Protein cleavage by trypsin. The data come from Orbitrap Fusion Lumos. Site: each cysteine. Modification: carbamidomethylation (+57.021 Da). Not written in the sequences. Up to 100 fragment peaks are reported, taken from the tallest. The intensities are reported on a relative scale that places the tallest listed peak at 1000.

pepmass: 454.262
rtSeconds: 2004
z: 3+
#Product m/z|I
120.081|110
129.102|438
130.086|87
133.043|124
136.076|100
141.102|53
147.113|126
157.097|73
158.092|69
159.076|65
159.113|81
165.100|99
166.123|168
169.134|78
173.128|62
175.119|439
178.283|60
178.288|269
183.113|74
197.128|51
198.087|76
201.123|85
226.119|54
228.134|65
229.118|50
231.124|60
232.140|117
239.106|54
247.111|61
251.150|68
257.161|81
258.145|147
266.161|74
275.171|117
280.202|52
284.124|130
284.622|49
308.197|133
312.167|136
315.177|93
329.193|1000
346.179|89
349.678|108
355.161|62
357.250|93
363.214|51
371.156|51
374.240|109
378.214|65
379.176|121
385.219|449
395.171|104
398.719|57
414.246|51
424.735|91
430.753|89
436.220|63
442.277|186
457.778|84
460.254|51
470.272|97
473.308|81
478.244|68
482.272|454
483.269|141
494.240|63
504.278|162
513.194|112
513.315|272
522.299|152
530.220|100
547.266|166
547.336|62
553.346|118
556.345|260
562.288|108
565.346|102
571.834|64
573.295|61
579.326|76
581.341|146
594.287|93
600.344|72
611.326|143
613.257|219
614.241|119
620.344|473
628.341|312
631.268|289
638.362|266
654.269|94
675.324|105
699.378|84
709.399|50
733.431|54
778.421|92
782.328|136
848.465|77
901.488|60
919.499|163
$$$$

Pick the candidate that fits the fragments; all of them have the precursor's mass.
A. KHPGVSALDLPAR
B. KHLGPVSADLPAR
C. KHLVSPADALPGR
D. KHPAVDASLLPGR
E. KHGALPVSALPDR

Chosen: C (KHLVSPADALPGR).

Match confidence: 99%
Ion assignments:
m/z 158.092: y1-NH3
m/z 165.100: y3++
m/z 175.119: y1
m/z 232.140: y2
m/z 257.161: y5++
m/z 266.161: b2
m/z 284.124: internal PAD
m/z 312.167: y3-NH3
m/z 329.193: y3
m/z 355.161: internal PADA
m/z 371.156: internal SPAD
m/z 398.719: y8++
m/z 424.735: b8++
m/z 442.277: y4
m/z 460.254: b9++
m/z 513.315: y5
m/z 547.336: b5-H2O
m/z 565.346: b5
m/z 628.341: y6
m/z 699.378: y7
m/z 733.431: b7
m/z 778.421: y8-H2O
m/z 848.465: b8
m/z 901.488: b9-H2O
m/z 919.499: b9
Likely co-fragmented peptide: KDDGNTIM[+15.9949]VVQK, charge 3, m/z 455.23; its peaks: y1 147.113, y2 275.171, y3 374.240, y4 473.308, b5 530.220, y5 620.344, b6 631.268